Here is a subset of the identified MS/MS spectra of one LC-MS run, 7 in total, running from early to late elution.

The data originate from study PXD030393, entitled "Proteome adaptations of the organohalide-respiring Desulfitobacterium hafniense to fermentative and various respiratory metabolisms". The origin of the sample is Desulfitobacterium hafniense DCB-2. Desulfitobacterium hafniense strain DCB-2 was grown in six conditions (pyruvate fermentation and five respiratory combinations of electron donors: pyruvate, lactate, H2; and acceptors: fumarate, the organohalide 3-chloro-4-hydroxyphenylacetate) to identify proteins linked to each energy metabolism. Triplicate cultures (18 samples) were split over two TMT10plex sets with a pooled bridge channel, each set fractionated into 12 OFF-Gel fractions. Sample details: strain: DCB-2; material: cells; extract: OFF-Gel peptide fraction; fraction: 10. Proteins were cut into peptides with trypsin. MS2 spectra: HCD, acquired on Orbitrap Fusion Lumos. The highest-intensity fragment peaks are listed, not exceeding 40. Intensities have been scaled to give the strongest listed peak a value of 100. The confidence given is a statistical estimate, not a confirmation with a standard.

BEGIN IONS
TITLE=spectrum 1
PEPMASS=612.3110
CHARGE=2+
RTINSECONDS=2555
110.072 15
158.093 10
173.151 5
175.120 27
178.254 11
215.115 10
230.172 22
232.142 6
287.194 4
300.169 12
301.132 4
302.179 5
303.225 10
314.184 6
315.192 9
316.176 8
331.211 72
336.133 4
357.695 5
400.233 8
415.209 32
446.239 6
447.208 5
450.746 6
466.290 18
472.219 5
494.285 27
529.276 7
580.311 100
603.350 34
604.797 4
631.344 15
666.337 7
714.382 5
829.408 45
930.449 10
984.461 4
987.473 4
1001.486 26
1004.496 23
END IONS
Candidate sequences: {"[TMT6plex]-TYHM[Oxidation]DVGR": "99%"}
Peak annotations:
110.07 → imm(H)
158.09 → y1-NH3
175.12 → y1
215.12 → y2-NH3
230.17 → cleaved tag
232.14 → y2
301.13 → int(YH)
303.23 → a1
314.18 → y3-NH3
331.21 → y3
446.24 → y4
447.21 → b5²⁺
466.29 → a2
494.29 → b2
529.28 → y5-CH4SO
580.31 → precursor-CH4SO²⁺
603.35 → a3
631.34 → b3
666.34 → y6-CH4SO
714.38 → b4-CH4SO
829.41 → b5-CH4SO

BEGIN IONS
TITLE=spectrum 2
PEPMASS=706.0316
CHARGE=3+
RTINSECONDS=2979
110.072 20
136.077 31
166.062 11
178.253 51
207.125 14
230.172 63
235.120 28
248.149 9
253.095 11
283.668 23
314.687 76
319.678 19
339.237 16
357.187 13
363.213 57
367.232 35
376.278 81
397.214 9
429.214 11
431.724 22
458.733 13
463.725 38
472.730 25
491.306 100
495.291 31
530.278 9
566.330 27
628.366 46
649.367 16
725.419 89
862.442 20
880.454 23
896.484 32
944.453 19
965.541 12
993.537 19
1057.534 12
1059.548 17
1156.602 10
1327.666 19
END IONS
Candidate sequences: {"[TMT6plex]-HQAM[Oxidation]SGSLYGNPHDK[TMT6plex]": "99%"}
Peak annotations:
110.07 → imm(H)
136.08 → imm(Y)
207.13 → int(PH-CO)
230.17 → cleaved tag
235.12 → int(PH)
248.15 → b2²⁺
253.10 → int(HD)
283.67 → b3²⁺
314.69 → y3²⁺
339.24 → a1
357.19 → b4²⁺
363.21 → y4²⁺
367.23 → b1
376.28 → y1
429.21 → b6²⁺
463.73 → b7-H2O²⁺
472.73 → b7²⁺
491.31 → y2
495.29 → b2
530.28 → y7²⁺
566.33 → b3
628.37 → y3
649.37 → b4-CH4SO
725.42 → y4
880.45 → b7-CH4SO
896.48 → y6
944.45 → b7
993.54 → b8-CH4SO
1057.53 → b8
1059.55 → y7
1156.60 → b9-CH4SO
1327.67 → b11-CH4SO

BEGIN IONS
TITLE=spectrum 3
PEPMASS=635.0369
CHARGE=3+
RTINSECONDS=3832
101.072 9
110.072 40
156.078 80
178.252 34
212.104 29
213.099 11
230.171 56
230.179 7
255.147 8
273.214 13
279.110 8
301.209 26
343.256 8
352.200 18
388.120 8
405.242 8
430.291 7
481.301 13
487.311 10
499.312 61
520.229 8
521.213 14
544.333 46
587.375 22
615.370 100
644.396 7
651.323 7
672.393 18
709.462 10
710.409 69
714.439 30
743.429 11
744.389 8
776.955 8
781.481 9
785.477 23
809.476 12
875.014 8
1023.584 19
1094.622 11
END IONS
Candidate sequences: {"[TMT6plex]-APTPNVAGQEK[TMT6plex]PVH": "99%"}
Peak annotations:
101.07 → imm(Q)
110.07 → imm(H)
156.08 → y1
212.10 → int(PN)
230.17 → cleaved tag
255.15 → y2
273.21 → a1
301.21 → b1
352.20 → y3
481.30 → b3-H2O
487.31 → int(EK[TMT6plex])
499.31 → b3
615.37 → int(QEK[TMT6plex])
672.39 → int(GQEK[TMT6plex])
709.46 → y4
710.41 → b5
781.48 → a6
809.48 → b6
1023.58 → y7
1094.62 → y8

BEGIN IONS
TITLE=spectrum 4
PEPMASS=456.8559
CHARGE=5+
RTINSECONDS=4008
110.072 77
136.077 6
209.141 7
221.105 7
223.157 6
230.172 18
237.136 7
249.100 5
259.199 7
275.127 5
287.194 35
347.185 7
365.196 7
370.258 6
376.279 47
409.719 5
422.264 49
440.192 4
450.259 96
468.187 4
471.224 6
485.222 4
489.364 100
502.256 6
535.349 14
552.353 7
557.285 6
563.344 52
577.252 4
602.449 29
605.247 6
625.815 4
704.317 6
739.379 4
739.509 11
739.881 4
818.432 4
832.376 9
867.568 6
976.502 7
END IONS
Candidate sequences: {"[TMT6plex]-GYLM[Oxidation]GDSAHHVQHILK[TMT6plex]": "99%"}
Peak annotations:
110.07 → imm(H)
136.08 → imm(Y)
209.14 → int(HV-CO)
230.17 → cleaved tag
237.14 → int(HV)
259.20 → a1
275.13 → int(HH)
287.19 → b1
365.20 → int(HVQ)
370.26 → y4²⁺
376.28 → y1
422.26 → a2
450.26 → b2
489.36 → y2
502.26 → int(HHVQ)
535.35 → a3
552.35 → y7²⁺
563.34 → b3
602.45 → y3
739.51 → y4
818.43 → b6-CH4SO
867.57 → y5
976.50 → b8-CH4SO

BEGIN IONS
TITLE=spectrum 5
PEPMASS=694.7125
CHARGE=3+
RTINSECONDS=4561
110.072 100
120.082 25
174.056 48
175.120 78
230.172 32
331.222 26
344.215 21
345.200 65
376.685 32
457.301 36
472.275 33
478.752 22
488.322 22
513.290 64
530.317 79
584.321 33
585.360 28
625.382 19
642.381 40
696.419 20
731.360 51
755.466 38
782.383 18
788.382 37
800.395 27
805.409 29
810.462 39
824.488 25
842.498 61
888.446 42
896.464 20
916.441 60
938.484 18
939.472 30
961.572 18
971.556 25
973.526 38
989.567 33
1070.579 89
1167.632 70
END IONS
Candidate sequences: {"[TMT6plex]-NQIGLSFHPELNGDRR": "99%"}
Peak annotations:
110.07 → imm(H)
120.08 → imm(F)
175.12 → y1
230.17 → cleaved tag
331.22 → y2
344.22 → b1
472.28 → b2
478.75 → y8²⁺
585.36 → b3
642.38 → b4
755.47 → b5
824.49 → b6-H2O
842.50 → b6
938.48 → y8-H2O
939.47 → y8-NH3
961.57 → a7
971.56 → b7-H2O
989.57 → b7

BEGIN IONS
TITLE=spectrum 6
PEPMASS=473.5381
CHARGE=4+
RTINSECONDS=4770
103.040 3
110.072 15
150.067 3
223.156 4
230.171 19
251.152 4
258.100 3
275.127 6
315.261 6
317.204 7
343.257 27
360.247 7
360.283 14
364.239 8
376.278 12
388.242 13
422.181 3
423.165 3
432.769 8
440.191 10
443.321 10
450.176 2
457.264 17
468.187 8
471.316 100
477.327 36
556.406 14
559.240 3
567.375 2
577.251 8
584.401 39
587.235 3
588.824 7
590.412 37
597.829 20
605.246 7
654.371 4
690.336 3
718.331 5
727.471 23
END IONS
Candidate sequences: {"[TMT6plex]-LQILGGTDHHLTK[TMT6plex]": "99%"}
Peak annotations:
110.07 → imm(H)
223.16 → int(HL-CO)
230.17 → cleaved tag
251.15 → int(HL)
275.13 → int(HH)
315.26 → a1
343.26 → b1
364.24 → y4²⁺
376.28 → y1
432.77 → y5²⁺
443.32 → a2
471.32 → b2
477.33 → y2
556.41 → a3
567.38 → b3-NH3
584.40 → b3
588.82 → y9-H2O²⁺
590.41 → y3
597.83 → y9²⁺
654.37 → y10²⁺
727.47 → y4

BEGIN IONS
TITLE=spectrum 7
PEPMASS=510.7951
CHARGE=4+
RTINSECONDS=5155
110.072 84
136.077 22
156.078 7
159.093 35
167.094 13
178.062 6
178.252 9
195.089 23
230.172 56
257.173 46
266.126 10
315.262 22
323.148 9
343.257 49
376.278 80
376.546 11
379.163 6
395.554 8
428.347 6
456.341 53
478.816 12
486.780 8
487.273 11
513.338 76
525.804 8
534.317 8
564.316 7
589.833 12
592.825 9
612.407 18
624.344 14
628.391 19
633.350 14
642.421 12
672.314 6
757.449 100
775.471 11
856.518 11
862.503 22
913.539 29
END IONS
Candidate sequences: {"[TMT6plex]-IIWDVGHQSYVHK[TMT6plex]": "99%"}
Peak annotations:
110.07 → imm(H)
136.08 → imm(Y)
159.09 → imm(W)
167.09 → int(GH-CO)
195.09 → int(GH)
230.17 → cleaved tag
257.17 → y2²⁺
266.13 → int(HQ)
315.26 → a1
323.15 → int(GHQ)
343.26 → b1
376.28 → y1
376.55 → y7³⁺
379.16 → int(QSY)
395.55 → y8³⁺
428.35 → a2
456.34 → b2
486.78 → y6-H2O²⁺
487.27 → y6-NH3²⁺
513.34 → y2
525.80 → b7²⁺
564.32 → y7²⁺
589.83 → b8²⁺
592.83 → y8²⁺
612.41 → y3
624.34 → b9-H2O²⁺
633.35 → b9²⁺
642.42 → b3
757.45 → b4
775.47 → y4
856.52 → b5
862.50 → y5
913.54 → b6